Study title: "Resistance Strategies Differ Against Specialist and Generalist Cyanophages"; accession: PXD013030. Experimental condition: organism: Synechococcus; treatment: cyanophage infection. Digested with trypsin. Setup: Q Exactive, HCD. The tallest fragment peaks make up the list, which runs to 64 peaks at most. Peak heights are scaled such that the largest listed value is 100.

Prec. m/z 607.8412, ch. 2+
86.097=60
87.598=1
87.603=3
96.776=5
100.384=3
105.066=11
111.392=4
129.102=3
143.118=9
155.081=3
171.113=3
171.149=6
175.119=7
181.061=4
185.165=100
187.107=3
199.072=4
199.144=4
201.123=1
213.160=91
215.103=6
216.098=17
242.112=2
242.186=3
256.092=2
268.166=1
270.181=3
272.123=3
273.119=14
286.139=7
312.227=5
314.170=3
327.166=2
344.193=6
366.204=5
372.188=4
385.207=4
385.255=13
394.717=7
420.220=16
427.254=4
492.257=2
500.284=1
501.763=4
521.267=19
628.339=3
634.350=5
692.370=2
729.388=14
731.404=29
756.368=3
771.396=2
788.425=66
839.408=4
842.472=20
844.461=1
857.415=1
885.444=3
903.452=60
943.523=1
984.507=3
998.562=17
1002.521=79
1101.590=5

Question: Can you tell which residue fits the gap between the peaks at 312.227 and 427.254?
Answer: The distance between the peaks is 115.027, which fits the residue mass of aspartate (D), 115.027.

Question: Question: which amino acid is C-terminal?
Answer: That is arginine (R).

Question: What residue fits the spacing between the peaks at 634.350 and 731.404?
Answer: Observed 97.054, residue mass 97.053, matched to proline (P).

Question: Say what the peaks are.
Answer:
y1 175.119
y4 420.220
y5 521.267
y6 634.350
y7 731.404
y7^2+ 366.204
y8 788.425
y8^2+ 394.717
y9 903.452
y10 1002.521
y10^2+ 501.763
y11 1101.590
b2 213.160
b3 312.227
b4 427.254
y8-NH3 771.396
y9-H2O 885.444
y10-H2O 984.507
a2 185.165
int GP 155.081
int VV-CO 171.149
int VD-CO 187.107
int VV 199.144
int VD 215.103
int GPI 268.166
int VDG 272.123
int VVD 314.170
immonium L/I 86.097

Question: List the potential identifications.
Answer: IVVDGPITGSTR, near certain, 99%
Further peaks fit a co-eluting peptide: SQGVLTQDPIR [z=2] - b2 216.098, b3 273.119, b4 372.188, y3 385.255, y4 500.284, y5 628.339, y6 729.388, y7 842.472, y9 998.562